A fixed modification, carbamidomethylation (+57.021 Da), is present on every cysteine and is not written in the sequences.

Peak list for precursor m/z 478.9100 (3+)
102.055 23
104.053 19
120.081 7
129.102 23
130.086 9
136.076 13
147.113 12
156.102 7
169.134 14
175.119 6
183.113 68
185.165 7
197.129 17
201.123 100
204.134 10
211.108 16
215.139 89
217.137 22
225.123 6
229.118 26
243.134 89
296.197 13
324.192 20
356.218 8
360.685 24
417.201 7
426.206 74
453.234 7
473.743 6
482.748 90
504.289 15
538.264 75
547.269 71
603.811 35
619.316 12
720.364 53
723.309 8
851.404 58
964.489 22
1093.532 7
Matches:
- EVIEIMTDRGSGK [0.90]
Modified residues: none | Calculated monoisotopic mass: 1433.7184 Da | Precursor error: -7.1 ppm | Matched intensity: 85% | Measured neutral mass: 1433.708 Da
Peak identities: y(1) at 147.113, y(2) at 204.134, y(5) at 504.289, y(6) at 619.316, y(7) at 720.364, y(7)(2+) at 360.685, y(8) at 851.404, y(8)(2+) at 426.206, y(9) at 964.489, y(9)(2+) at 482.748, y(10) at 1093.532, y(10)(2+) at 547.269, y(11)(2+) at 603.811, b(2) at 229.118, y(1)-H2O at 129.102, y(1)-NH3 at 130.086, y(8)-H2O(2+) at 417.201, y(9)-H2O(2+) at 473.743, y(10)-H2O(2+) at 538.264, b(2)-H2O at 211.108, b(3)-H2O at 324.192, b(4)-H2O at 453.234, a(1) at 102.055, a(2) at 201.123, internal IE-CO at 215.139, internal IE-H2O at 225.123, internal IE at 243.134, internal IEI at 356.218, Imm-M at 104.053

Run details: Sample: Homo sapiens. The sample: strain: K562; material: nuclear fraction; extract: total protein; method: nanoLC-MS/MS Q Exactive Plus, data-dependent. Fragmentation used: HCD.